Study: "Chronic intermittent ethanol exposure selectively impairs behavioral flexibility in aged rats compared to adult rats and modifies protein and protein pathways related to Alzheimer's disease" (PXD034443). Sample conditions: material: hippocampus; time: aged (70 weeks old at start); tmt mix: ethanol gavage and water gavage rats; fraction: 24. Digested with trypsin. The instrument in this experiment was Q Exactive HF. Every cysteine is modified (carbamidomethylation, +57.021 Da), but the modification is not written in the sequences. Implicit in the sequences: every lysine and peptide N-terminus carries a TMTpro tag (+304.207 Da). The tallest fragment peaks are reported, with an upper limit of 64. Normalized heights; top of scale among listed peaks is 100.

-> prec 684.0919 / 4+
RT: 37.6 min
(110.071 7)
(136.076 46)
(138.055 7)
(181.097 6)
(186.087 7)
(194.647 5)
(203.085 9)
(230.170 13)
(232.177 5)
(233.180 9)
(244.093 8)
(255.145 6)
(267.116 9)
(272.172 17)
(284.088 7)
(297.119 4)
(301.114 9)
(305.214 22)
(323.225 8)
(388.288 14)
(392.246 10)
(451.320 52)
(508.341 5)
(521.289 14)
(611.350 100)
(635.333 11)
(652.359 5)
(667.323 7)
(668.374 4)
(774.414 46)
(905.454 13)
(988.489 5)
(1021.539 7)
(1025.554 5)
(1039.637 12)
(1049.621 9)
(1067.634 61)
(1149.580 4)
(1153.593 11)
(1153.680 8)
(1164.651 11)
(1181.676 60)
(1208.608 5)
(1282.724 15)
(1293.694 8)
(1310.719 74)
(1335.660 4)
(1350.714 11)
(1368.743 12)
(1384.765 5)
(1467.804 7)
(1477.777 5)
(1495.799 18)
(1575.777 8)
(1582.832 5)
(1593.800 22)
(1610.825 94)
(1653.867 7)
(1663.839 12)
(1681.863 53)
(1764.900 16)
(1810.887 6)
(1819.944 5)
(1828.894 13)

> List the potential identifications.
SENKNEGQDAM(ox)MYCK (98%)

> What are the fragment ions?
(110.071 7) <none>
(136.076 46) <immonium Y>
(138.055 7) <none>
(181.097 6) <none>
(186.087 7) <int. GQ>
(194.647 5) <none>
(203.085 9) <none>
(230.170 13) <none>
(232.177 5) <none>
(233.180 9) <none>
(244.093 8) <int. EN>
(255.145 6) <none>
(267.116 9) <none>
(272.172 17) <none>
(284.088 7) <none>
(297.119 4) <none>
(301.114 9) <int. NEG>
(305.214 22) <whole tag>
(323.225 8) <none>
(388.288 14) <none>
(392.246 10) <b1>
(451.320 52) <y1>
(508.341 5) <none>
(521.289 14) <b2>
(611.350 100) <y2>
(635.333 11) <b3>
(652.359 5) <none>
(667.323 7) <none>
(668.374 4) <none>
(774.414 46) <y3>
(905.454 13) <y4>
(988.489 5) <y5-CH4SO>
(1021.539 7) <none>
(1025.554 5) <none>
(1039.637 12) <a4>
(1049.621 9) <b4-H2O>
(1067.634 61) <b4>
(1149.580 4) <none>
(1153.593 11) <none>
(1153.680 8) <a5>
(1164.651 11) <b5-NH3>
(1181.676 60) <b5>
(1208.608 5) <none>
(1282.724 15) <a6>
(1293.694 8) <b6-NH3>
(1310.719 74) <b6>
(1335.660 4) <none>
(1350.714 11) <b7-NH3>
(1368.743 12) <none>
(1384.765 5) <none>
(1467.804 7) <a8>
(1477.777 5) <b8-H2O>
(1495.799 18) <b8>
(1575.777 8) <none>
(1582.832 5) <a9>
(1593.800 22) <b9-NH3>
(1610.825 94) <b9>
(1653.867 7) <a10>
(1663.839 12) <b10-H2O>
(1681.863 53) <b10>
(1764.900 16) <b11-CH4SO>
(1810.887 6) <b11-H2O>
(1819.944 5) <none>
(1828.894 13) <b11>

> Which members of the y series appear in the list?
y1, y2, y3 and y4.